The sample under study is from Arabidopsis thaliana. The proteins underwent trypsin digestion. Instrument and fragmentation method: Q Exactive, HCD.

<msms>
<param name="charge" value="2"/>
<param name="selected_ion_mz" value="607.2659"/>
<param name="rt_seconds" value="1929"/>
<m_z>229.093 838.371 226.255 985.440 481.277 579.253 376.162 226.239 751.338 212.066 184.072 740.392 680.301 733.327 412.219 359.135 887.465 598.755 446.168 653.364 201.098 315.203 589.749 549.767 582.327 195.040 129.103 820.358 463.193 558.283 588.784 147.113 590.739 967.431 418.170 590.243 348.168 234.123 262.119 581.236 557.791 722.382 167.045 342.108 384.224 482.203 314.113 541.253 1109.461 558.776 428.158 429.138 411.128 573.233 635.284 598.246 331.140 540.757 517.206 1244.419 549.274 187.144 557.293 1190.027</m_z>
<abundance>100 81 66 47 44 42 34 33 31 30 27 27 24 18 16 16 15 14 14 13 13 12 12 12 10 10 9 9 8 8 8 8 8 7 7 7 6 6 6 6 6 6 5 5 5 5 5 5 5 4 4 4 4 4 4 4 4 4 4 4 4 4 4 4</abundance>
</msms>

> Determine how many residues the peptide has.
It contains 11 residues.

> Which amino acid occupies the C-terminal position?
Lysine (K)

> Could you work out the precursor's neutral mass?
In daltons, 1212.517, from (m/z − 1.00728) × 2.

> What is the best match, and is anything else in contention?
1. NNFSATPS[Phospho]PAK (99%)

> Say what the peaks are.
b2 229.093, y8 838.371, y9 985.440, y5-H3PO4 481.277, y5 579.253, b3 376.162, y7 751.338, b2-NH3 212.066, y8-H3PO4 740.392, y6 680.301, y7-H2O 733.327, b3-NH3 359.135, y9-H3PO4 887.465, precursor-NH3^2 598.755, b4-NH3 446.168, y7-H3PO4 653.364, a2 201.098, y3 315.203, y6-H3PO4 582.327, y1-H2O 129.103, y8-H2O 820.358, b4 463.193, precursor-H3PO4^2 558.283, y1 147.113, y9-H2O 967.431, a3 348.168, internal-NF-CO 234.123, internal-NF 262.119, y4-H3PO4 384.224, y4 482.203, b6 635.284, b5-NH3 517.206

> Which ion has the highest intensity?
It is b2 at m/z 229.093: the first 2 residues (NN), charge 1+.

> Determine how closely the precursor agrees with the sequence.
Theoretical m/z 607.2661; mass error -0.3 ppm.

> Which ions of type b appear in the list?
b2, b3, b4 and b6.